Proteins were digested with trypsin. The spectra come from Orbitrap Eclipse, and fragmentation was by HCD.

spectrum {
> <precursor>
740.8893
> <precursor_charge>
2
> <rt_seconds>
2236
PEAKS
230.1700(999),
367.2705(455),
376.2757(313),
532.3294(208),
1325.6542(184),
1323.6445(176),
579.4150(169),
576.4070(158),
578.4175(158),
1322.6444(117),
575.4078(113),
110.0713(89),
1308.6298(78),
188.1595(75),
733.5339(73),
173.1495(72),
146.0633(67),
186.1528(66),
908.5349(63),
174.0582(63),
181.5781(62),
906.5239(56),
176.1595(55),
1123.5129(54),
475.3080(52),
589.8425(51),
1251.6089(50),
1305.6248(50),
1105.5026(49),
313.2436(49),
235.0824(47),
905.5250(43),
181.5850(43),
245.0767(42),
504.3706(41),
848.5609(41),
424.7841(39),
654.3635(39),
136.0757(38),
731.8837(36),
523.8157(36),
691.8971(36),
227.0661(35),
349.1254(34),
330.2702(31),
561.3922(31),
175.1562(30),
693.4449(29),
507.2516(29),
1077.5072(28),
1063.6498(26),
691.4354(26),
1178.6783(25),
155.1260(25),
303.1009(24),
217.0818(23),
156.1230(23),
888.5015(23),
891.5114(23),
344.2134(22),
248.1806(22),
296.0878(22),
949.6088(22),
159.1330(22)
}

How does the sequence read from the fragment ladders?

In neutral form, the 2+ precursor at m/z 740.8893 has a mass of 1479.764 Da.

y-ion ladder, read starting at the C-terminus, from H2O plus a proton (19.018):
y1 376.2757: +357.2579 = K(+229.16)
y2 733.5339: +357.2582 = K(+229.16)
y3 848.5609: +115.0270 = D
y4 949.6088: +101.0479 = T
y5 1063.6498: +114.0410 = N
y6 1178.6783: +115.0285 = D
Last y -> MH+ (whole peptide): 302.09 = residues left unassigned

b series (read from the N-terminus; start 1.007, a proton):
b1 174.0582: +173.0509 = M with the terminal +42.01
b2 303.1009: +129.0427 = E
b? 1105.5026: +802.4017 = residues left unassigned
The last b ion falls 357.26 short of MH+ minus water, which corresponds to K(+229.16)

The sequence assigned to this spectrum is (+42.01)-MEDNTDK(+229.16)K(+229.16), and its computed mass is 1479.764 Da.

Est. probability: 99%
Ions assigned: a1 (146.0633), b1 (174.0582), intact tag (230.1700), b2 (303.1009), y1 (376.2757), y4 2+ (475.3080), y5-NH3 2+ (523.8157), y5 2+ (532.3294), y6 2+ (589.8425), y7 2+ (654.3635), p-H2O 2+ (731.8837), y2 (733.5339), y3 (848.5609), y4 (949.6088), y5 (1063.6498), a7 (1077.5072), b7 (1105.5026), y6 (1178.6783)